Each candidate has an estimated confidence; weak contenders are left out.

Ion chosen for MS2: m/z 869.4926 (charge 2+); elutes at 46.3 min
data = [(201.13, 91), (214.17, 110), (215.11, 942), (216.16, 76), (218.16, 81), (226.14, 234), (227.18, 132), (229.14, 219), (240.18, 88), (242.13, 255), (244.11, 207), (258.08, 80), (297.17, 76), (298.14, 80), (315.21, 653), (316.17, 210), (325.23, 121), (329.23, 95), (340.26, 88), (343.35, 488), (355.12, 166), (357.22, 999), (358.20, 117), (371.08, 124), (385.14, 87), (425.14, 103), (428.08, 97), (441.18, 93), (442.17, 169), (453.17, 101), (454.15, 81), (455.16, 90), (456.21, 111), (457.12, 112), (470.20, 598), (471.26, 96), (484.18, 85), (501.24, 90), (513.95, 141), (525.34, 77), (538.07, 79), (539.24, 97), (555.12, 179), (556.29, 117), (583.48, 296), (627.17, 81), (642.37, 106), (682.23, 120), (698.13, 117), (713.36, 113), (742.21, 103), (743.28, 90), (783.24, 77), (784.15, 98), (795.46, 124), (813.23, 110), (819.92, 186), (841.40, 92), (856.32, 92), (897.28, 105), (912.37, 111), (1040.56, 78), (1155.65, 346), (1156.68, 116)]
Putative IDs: {"LDQLIDQAQASVIKPV": "very high"}
Modified residues: none | Formula: C77H132N20O25 | Calculated mass: 1736.9672 Da | Precursor error: +2.0 ppm | Share of listed intensity explained: 51% | Backbone bonds with an ion: 13 of 15 | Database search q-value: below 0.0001 | Measured neutral mass: 1736.971 Da | Residues whose order the peaks leave open: S11-V12, P15-V16
Peak assignments:
215.11	y2
343.35	y3
456.21	y4
642.37	y6
713.36	y7
841.40	y8
912.37	y9
1040.56	y10
1155.65	y11
813.23	y15++
229.14	b2
357.22	b3
470.20	b4
583.48	b5
325.23	y3-H2O
340.26	b3-NH3
453.17	b4-NH3
201.13	a2
329.23	a3
442.17	a4
358.20	b3 isotope
471.26	b4 isotope
1156.68	y11 isotope

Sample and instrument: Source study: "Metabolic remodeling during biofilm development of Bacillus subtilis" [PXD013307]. Source species: Bacillus subtilis subsp. subtilis NCIB 3610 = ATCC 6051 = DSM 10. Conditions of this sample: strain: NCIB 3610; material: pellicle biofilm cells; time: 32 h. The enzyme used for digestion was trypsin. Fragmentation: HCD. Low-resolution MS/MS; allow 0.5 m/z on fragment masses.